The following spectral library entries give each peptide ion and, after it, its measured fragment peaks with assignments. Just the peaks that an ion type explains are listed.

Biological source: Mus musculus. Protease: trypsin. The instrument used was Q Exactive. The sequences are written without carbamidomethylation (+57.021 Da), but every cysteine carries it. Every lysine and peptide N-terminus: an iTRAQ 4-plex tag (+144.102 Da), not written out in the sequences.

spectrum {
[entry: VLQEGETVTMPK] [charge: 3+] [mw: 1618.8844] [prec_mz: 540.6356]
Product m/z  abundance %  annotation
145.108  25  whole tag
194.637  7  y2^2
244.177  8  b1
291.214  48  y1
357.262  10  b2
388.267  100  y2
485.320  17  b3
519.308  8  y3
614.363  16  b4
620.354  12  y4
671.384  12  b5
800.427  21  b6
820.472  7  y6
883.464  21  b7-H2O
901.475  10  b7
}
Assignment confidence: 0.99

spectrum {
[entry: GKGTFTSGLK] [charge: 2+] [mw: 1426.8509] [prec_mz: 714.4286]
Product m/z  abundance %  annotation
145.108  44  whole tag
291.215  100  y1
404.298  11  y2
446.333  11  a2
461.321  18  y3
474.327  14  b2
548.352  18  y4
614.386  15  b4-H2O
649.401  14  y5
705.429  10  p-H2O^2
751.471  9  a5
779.467  9  b5
796.471  12  y6
862.509  10  b6-H2O
954.532  10  y8
1024.569  13  b8
1137.652  9  b9
}
Assignment confidence: 0.99

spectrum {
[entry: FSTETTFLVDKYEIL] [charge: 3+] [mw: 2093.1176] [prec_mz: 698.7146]
Product m/z  abundance %  annotation
120.081  100  F immonium
132.102  10  y1
136.076  32  Y immonium
145.109  33  whole tag
245.186  11  y2
292.177  16  b1
462.248  10  b3-H2O
480.257  11  b3
565.312  13  internal KYE
609.300  40  b4
680.337  23  internal DKYE
692.338  26  b5-H2O
710.349  16  b5
793.383  55  b6-H2O
809.490  14  y5
811.396  27  b6
924.519  19  y6
940.455  20  b7-H2O
1023.584  12  y7
}
Assignment confidence: 0.99

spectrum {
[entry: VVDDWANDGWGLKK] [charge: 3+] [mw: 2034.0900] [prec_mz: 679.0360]
Product m/z  abundance %  annotation
145.109  100  whole tag
159.092  81  W immonium
216.182  22  a1
244.178  37  b1
291.215  87  y1
367.262  21  y4^2
458.274  40  b3
488.813  89  y6^2
563.412  41  y2
573.301  84  b4
733.519  63  y4
759.381  17  b5
976.620  35  y6
}
Assignment confidence: 0.99

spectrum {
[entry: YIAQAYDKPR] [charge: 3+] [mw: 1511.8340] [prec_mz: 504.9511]
Product m/z  abundance %  annotation
136.076  89  Y immonium
145.108  74  whole tag
158.092  18  y1-NH3
175.119  100  y1
272.172  37  y2
272.688  87  y3^2
308.172  48  b1
370.257  29  internal KP
421.257  35  b2
492.294  51  b3
502.769  19  y7-NH3^2
544.369  69  y3
546.800  34  y8^2
603.344  18  y9^2
620.353  35  b4
622.331  27  internal AYDK
659.397  28  y4
691.390  18  b5
822.460  43  y5
893.497  55  y6
1021.556  17  y7
1092.592  50  y8
}
Assignment confidence: 0.99